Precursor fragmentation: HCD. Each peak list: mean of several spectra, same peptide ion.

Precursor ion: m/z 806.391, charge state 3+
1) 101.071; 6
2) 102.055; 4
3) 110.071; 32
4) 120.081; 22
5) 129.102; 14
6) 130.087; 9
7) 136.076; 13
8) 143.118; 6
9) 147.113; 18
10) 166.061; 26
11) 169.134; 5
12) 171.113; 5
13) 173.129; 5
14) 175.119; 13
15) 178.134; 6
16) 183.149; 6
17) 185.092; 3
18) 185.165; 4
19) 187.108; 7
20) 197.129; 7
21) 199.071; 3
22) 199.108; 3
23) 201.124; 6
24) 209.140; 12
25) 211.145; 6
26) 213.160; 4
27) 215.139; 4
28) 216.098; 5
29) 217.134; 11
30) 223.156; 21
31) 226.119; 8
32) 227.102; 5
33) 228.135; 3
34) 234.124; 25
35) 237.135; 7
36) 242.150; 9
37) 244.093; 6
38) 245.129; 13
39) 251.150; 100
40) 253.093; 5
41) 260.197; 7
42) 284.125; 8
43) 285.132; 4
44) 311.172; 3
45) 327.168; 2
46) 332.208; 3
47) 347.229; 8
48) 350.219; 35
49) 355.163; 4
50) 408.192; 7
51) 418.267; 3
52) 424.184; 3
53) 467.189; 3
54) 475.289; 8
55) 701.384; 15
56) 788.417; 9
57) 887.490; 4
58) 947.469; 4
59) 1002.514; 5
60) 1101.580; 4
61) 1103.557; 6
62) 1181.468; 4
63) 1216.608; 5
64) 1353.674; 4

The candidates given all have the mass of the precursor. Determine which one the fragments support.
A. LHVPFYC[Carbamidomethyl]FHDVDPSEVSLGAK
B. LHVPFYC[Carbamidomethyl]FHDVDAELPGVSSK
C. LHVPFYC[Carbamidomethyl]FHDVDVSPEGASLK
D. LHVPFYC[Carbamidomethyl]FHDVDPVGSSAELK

Best fit: C
b and y ions matched: 9 for A, 8 for B, 14 for C and 9 for D.

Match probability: 0.99
Annotation: 147.113: y1, 260.197: y2, 347.229: y3, 418.267: y4, 475.289: y5, 701.384: y7, 788.417: y8, 887.490: y9, 1002.514: y10, 1101.580: y11, 1216.608: y12, 1353.674: y13, 251.150: b2, 350.219: b3, 129.102: y1-H2O, 130.087: y1-NH3, 201.124: y4-NH3²⁺, 332.208: b3-H2O, 223.156: a2, 169.134: int(VP-CO), 185.092: int(SP), 187.108: int(VS), 197.129: int(VP), 199.108: int(PE-CO), 209.140: int(HV-CO), 216.098: int(GAS), 217.134: int(PF-CO), 227.102: int(PE), 237.135: int(HV), 245.129: int(PF), 253.093: int(HD), 284.125: int(PEG), 285.132: int(FH), 355.163: int(PEGA), 408.192: int(PFY), 467.189: int(HDVD), 102.055: imm. E, 110.071: imm. H, 120.081: imm. F, 136.076: imm. Y